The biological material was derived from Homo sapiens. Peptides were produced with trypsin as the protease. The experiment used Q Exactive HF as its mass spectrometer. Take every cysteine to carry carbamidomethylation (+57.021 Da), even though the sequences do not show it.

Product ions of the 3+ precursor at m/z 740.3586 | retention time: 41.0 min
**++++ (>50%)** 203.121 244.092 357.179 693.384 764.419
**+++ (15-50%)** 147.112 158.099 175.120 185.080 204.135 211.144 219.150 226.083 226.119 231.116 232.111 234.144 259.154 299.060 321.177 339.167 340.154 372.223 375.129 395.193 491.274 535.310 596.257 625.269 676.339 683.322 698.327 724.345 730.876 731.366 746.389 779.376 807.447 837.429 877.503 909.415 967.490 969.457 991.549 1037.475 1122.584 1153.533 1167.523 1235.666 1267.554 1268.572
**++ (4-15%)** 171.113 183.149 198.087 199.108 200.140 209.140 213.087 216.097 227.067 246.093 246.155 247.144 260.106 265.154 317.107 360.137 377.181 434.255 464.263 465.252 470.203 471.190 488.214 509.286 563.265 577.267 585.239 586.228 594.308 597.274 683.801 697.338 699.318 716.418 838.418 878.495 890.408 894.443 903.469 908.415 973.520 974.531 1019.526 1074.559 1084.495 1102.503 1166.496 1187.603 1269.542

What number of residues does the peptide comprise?
Its length is 19 residues.

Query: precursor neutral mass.
2218.054 Da, calculated as (m/z − 1.00728) × 3.

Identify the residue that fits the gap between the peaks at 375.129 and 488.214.
Measured gap 113.085 versus residue mass 113.084: a match to leucine or isoleucine (L/I).

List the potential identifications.
1. CVDLHVISNDVCAQVHPQK (high)

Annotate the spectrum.
| m/z | ion |
|---|---|
| 147.112 | y1 |
| 232.111 | a2 |
| 260.106 | b2 |
| 317.107 | internal SND |
| 372.223 | y3 |
| 375.129 | b3 |
| 470.203 | b4-H2O |
| 488.214 | b4 |
| 491.274 | y4-H2O |
| 509.286 | y4 |
| 577.267 | b10++ |
| 625.269 | b5 |
| 683.322 | y12-NH3++ |
| 724.345 | b6 |
| 807.447 | y7 |
| 837.429 | b7 |
| 967.490 | y8 |
| 1153.533 | b10 |

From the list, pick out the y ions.
y1, y3, y4, y7 and y8.